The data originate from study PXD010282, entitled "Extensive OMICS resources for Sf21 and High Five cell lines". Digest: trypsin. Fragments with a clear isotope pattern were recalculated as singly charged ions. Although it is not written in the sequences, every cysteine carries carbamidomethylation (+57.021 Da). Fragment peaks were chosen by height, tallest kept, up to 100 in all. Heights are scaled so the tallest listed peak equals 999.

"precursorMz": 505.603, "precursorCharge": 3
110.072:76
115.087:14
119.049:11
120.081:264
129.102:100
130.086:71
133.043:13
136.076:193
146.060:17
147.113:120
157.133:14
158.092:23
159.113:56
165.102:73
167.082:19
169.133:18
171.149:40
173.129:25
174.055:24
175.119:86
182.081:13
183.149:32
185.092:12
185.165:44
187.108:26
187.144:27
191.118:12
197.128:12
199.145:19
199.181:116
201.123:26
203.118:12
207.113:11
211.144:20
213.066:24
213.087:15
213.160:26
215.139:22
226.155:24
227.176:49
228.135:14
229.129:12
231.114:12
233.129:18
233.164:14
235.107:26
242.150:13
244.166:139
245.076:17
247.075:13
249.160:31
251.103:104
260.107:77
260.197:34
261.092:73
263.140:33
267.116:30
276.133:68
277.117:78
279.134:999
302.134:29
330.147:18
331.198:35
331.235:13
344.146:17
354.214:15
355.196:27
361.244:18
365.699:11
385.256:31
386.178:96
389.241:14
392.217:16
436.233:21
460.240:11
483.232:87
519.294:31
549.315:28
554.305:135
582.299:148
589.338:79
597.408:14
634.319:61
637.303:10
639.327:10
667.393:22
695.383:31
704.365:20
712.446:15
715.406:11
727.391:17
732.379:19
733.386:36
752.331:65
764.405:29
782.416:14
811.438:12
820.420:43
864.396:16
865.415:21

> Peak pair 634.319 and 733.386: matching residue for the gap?
The peaks are 99.067 apart, matching valine (V) with residue mass 99.068.

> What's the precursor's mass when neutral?
Applying (m/z − 1.00728) × 3 yields 1513.787 Da.

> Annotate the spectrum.
m/z 147.113: y1
m/z 244.166: y2
m/z 519.294: y4
m/z 634.319: y5
m/z 733.386: y6
m/z 820.420: y7
m/z 386.178: b3
m/z 483.232: b4
m/z 582.299: b5
m/z 695.383: b6
m/z 782.416: b7
m/z 129.102: y1-H2O
m/z 130.086: y1-NH3
m/z 226.155: y2-H2O
m/z 354.214: y3-H2O
m/z 355.196: y3-NH3
m/z 764.405: b7-H2O
m/z 554.305: a5
m/z 667.393: a6
m/z 302.134: internal-SVD
m/z 120.081: imm F

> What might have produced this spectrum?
{"NRDPVLSVDFQPK": 0.99}